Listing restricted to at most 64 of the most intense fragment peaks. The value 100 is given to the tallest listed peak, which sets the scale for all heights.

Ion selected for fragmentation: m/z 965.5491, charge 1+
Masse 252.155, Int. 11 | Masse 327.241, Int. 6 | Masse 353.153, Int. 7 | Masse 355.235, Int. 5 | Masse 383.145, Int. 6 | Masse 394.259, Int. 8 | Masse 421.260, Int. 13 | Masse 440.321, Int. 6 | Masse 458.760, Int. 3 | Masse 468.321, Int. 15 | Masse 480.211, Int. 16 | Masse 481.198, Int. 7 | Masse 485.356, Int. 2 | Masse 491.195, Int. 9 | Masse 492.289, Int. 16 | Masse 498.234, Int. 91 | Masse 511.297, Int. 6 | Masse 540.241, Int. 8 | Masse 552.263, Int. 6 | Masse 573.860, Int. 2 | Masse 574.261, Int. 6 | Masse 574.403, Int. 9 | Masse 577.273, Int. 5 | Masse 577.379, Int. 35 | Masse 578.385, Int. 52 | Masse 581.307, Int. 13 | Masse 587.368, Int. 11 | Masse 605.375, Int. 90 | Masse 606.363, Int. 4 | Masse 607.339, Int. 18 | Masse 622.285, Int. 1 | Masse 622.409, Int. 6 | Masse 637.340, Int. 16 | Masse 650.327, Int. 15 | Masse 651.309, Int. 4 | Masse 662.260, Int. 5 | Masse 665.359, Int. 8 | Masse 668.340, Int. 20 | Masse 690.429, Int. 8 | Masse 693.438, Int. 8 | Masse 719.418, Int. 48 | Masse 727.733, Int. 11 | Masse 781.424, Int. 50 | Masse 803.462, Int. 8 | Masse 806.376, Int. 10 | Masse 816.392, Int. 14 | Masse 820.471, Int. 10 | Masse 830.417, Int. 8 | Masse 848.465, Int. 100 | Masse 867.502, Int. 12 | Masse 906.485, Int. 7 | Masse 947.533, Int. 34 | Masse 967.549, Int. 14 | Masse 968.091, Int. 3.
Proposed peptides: {"AILGIHNEV": 0.99}
Modifications: none | Formula: C43H72N12O13 | Share of listed intensity explained: 61% | Protein's organism: Homo sapiens | Observed mass: 964.542 Da | Order not shown by the fragments: A1-I2
Fragment matches:
* 498.234 = y4
* 668.340 = y6
* 781.424 = y7
* 355.235 = b4
* 468.321 = b5
* 605.375 = b6
* 719.418 = b7
* 848.465 = b8
* 650.327 = y6-H2O
* 651.309 = y6-NH3
* 587.368 = b6-H2O
* 327.241 = a4
* 440.321 = a5
* 577.379 = a6
* 820.471 = a8
* 947.533 = precursor-H2O
* 421.260 = internal-LGIH

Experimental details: Sample origin: Homo sapiens. Sample conditions: material: pancreatic islets; clinical group: non-diabetic donor; treatment: none (untreated); extract: HLA class I-bound peptides (W6/32 immunoprecipitation). The spectra come from peptides that were not subjected to protease digestion. Analysis was carried out on timsTOF SCP.